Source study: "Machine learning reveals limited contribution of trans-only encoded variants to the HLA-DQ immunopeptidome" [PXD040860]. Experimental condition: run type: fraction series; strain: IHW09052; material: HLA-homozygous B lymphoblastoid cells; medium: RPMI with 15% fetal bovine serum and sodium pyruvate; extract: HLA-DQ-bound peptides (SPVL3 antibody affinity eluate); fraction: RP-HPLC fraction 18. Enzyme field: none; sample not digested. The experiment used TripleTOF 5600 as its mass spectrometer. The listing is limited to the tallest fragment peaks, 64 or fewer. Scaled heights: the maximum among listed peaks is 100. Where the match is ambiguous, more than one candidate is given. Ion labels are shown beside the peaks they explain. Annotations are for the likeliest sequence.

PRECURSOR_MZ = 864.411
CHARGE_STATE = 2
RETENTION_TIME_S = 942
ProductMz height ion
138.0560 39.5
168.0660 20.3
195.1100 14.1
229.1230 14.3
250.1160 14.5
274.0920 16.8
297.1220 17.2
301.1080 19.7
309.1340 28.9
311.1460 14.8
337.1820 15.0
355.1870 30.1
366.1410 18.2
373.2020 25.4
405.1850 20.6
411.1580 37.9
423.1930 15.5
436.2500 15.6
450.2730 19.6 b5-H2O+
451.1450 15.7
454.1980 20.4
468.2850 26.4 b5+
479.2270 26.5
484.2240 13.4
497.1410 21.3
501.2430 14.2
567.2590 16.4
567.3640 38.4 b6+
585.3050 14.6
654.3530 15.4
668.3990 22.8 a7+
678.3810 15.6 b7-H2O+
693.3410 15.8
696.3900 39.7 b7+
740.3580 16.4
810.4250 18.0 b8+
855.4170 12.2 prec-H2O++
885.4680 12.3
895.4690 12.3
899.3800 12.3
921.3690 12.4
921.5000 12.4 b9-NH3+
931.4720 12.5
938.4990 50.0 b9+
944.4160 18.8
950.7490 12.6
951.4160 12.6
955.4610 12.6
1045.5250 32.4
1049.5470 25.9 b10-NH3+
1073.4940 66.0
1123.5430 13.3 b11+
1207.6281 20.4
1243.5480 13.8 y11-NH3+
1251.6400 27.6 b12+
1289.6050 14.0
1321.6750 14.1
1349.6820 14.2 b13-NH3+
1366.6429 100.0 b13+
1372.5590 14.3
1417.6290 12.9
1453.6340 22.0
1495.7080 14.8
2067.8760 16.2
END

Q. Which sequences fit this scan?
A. LPVGTVENQQGQDIDD - 0.99